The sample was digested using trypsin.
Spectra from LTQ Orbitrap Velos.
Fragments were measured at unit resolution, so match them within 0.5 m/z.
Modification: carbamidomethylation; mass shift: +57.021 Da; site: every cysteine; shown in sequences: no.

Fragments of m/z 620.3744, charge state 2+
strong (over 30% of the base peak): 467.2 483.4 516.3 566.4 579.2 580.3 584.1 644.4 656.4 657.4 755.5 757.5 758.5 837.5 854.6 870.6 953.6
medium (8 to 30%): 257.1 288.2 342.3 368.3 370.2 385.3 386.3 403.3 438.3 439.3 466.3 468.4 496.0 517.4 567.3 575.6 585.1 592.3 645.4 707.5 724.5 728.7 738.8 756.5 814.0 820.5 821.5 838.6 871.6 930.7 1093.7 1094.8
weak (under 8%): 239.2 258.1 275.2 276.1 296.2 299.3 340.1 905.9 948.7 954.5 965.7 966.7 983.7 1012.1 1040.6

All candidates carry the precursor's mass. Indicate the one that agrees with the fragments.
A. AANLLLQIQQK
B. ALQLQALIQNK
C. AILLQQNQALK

A; AANLLLQIQQK. Ion types: b and y; matched: 15 for A, 4 for B and 2 for C.

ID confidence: confident, 99%
Ion assignments:
275.2  y2
403.3  y3
516.3  y4
644.4  y5
757.5  y6
870.6  y7
983.7  y8
257.1  b3
370.2  b4
483.4  b5
724.5  b7
837.5  b8
1093.7  b10
385.3  y3-H2O
386.3  y3-NH3
239.2  b3-H2O
466.3  b5-NH3
707.5  b7-NH3
820.5  b8-NH3
948.7  b9-NH3
342.3  a4
517.4  y4 isotope
645.4  y5 isotope
758.5  y6 isotope
821.5  b8-NH3 isotope
838.6  b8 isotope
871.6  y7 isotope